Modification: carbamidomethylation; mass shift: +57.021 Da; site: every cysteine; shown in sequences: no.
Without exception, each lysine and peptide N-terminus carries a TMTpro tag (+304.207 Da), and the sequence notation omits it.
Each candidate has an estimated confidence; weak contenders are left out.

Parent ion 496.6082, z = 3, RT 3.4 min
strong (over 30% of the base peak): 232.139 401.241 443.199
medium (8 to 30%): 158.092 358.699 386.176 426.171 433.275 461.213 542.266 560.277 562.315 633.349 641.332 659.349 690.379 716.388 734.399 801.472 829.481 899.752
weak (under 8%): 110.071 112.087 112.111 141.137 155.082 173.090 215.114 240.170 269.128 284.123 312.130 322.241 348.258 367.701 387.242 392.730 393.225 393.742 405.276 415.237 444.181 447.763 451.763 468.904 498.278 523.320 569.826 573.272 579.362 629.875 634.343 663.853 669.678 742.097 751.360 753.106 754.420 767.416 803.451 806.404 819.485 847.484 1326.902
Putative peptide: no reliable match
Neutral mass: 1486.803 Da

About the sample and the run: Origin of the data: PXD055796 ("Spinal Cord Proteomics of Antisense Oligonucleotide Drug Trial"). Sample organism: Homo sapiens. Conditions of this sample: run type: fraction series; material: spinal cord tissue; extract: high-pH reversed-phase peptide fraction; fraction: 55. Cleavage enzyme: trypsin. Instrument = Orbitrap Astral; fragmentation = HCD.